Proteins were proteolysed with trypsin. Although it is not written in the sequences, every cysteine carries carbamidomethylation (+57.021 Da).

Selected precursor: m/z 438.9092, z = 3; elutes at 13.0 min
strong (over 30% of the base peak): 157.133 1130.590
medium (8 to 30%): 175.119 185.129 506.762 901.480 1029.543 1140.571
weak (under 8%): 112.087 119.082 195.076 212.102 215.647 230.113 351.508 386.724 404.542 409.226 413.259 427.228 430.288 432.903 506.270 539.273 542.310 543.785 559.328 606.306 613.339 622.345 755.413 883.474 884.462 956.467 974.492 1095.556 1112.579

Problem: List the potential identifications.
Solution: ALTQENVEVRR
Conf.: secure
Other possibilities: none in contention

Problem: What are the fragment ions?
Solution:
1130.590	y9
157.133	a2
1029.543	y8
901.480	y7
185.129	b2
506.762	y8-NH3++
175.119	y1
386.724	y6++
1112.579	y9-H2O
883.474	y7-H2O
230.113	int(TQ)
215.647	y3++
506.270	y8-H2O++
884.462	y7-NH3
622.345	y10++
430.288	y3
542.310	y4-NH3
432.903	prec-H2O+++
613.339	y10-H2O++
112.087	imm. R-NH3
212.102	int(TQ-H2O)
755.413	y6-NH3
559.328	y4
413.259	y3-NH3

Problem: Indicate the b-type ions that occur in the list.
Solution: b2.